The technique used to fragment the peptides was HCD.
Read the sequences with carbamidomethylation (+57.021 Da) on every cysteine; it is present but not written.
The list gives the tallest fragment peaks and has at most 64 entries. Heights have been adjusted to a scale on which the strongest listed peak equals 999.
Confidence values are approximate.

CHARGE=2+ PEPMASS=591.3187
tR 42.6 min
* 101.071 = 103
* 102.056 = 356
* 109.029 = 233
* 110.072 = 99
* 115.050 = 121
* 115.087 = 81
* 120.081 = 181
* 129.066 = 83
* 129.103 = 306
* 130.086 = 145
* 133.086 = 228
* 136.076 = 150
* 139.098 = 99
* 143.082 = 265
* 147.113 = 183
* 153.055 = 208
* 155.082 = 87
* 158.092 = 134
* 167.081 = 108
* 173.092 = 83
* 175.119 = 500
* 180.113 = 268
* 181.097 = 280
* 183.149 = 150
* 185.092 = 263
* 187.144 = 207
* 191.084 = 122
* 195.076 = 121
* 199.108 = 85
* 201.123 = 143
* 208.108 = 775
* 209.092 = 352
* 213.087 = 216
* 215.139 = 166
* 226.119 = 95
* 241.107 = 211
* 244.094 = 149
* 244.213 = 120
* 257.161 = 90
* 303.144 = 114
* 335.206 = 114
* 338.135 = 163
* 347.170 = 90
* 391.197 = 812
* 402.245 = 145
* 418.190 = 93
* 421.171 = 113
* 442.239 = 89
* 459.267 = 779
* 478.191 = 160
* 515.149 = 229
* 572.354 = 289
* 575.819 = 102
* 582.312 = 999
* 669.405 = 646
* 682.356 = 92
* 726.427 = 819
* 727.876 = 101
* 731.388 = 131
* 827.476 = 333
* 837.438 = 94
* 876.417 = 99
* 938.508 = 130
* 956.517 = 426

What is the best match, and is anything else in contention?
QPETGPLGGGIR, probability 99%

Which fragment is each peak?
y1 +R at 175.119 | y4 +GGI at 402.245 | y5 +G at 459.267 | y6 +L at 572.354 | y7 +P at 669.405 | y7++ at 335.206 | y8 +G at 726.427 | y9 +T at 827.476 | y10 +E at 956.517 | b2 +QP at 226.119 | y1-NH3 at 158.092 | y5-NH3 at 442.239 | y10-H2O at 938.508 | b2-H2O at 208.108 | b2-NH3 at 209.092 | b3-NH3 at 338.135 | b10-H2O at 876.417 | a1 at 101.071 | precursor-H2O++ at 582.312 | GG internal at 115.050 | GP internal at 155.082 | imm. E at 102.056

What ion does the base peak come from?
The m/z 582.312 peak is precursor-H2O++, meaning the whole peptide after loss of water.

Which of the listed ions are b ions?
b2.

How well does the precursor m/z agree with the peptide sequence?
Calculated m/z 591.3173 implies an error of +2.4 ppm.

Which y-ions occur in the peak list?
y1, y4, y5, y6, y7, y8, y9 and y10.